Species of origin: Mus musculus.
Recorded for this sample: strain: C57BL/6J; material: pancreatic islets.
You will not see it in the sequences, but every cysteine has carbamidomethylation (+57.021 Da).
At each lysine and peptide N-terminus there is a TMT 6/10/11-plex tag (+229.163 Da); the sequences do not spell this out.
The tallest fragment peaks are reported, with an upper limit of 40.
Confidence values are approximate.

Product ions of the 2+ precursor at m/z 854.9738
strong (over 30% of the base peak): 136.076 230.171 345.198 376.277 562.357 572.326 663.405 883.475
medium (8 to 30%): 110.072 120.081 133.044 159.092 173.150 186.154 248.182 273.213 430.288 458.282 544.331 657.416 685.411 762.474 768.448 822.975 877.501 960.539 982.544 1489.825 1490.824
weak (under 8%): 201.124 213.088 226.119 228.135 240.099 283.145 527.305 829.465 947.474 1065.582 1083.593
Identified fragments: 376.277 y1; 562.357 y2; 663.405 y3; 762.474 y4; 877.501 y5; 345.198 b1; 458.282 b2; 572.326 b3; 685.411 b4; 947.474 b6; 960.539 y6-64; 768.448 b5-64; 883.475 b6-64; 982.544 b7-64; 1083.593 b8-64; 430.288 a2; 544.331 a3; 657.416 a4; 822.975 precursor-64^2+; 201.124 internal-VT; 228.135 internal-LN; 159.092 imm W; 230.171 whole tag
Matches:
1) DLNLM[Oxidation]N[Deamidated]VTWK (very strong)
Calculated monoisotopic mass: 1707.9271 Da; Precursor error: +3.5 ppm; Bonds covered: 9 of 9; Protein: Embigin (Emb, P21995); Protein positions: 96-105; Taxon: Mus musculus